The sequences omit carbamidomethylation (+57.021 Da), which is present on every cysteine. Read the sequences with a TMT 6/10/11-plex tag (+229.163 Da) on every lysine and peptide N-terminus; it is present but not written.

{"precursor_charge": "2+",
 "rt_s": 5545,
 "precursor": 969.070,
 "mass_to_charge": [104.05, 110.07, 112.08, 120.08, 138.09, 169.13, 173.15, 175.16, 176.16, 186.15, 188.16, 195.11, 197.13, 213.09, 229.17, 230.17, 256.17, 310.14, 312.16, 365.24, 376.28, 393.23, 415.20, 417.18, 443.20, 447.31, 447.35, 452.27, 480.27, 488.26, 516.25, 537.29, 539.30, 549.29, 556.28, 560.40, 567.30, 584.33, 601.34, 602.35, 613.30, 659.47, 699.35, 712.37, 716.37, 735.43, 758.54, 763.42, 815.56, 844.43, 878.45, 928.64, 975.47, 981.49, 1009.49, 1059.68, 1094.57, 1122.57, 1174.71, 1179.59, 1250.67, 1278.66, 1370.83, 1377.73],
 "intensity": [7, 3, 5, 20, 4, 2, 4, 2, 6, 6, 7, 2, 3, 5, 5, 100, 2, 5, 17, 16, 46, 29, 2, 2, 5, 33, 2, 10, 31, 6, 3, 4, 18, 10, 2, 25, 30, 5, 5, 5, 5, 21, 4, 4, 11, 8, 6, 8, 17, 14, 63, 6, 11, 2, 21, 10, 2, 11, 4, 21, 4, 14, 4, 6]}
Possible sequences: {"YSSPVDMLGVVLAK": "99%"}
PTMs: only the fixed ones | Monoisotopic mass: 1936.1109 Da | Intensity explained: 81% | Bonds covered: 12 of 13 | Measured neutral mass: 1936.125 Da | Order not fixed by the main ion series: P4-V5
Identified fragments:
intact tag 230.17
b6 878.45
y1 376.28
y2 447.31
b2 480.27
b3 567.30
b1 393.23
y3 560.40
b7 1009.49
y4 659.47
b9 1179.59
a3 539.30
y6 815.56
PVD internal 312.16
a1 365.24
b10 1278.66
b8 1122.57
a2 452.27
y8 1059.68
b3-H2O 549.29
b5 763.42
a5 735.43
imm. M 104.05
b11 1377.73
y7 928.64
y5 758.54
PVDM internal 443.20
PVDMLG internal 613.30
y11 1370.83
a10 1250.67
y9 1174.71
PV internal 197.13
GVV internal 256.17
a8 1094.57
PV-CO internal 169.13
DMLG internal 417.18
a7 981.49
PVDML internal 556.28

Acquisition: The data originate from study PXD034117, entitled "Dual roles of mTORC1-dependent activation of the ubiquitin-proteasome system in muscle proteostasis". The sample originates from Mus musculus. Recorded for this sample: material: skeletal muscle. The sample was digested using trypsin. What were the spectra measured on? Q Exactive HF.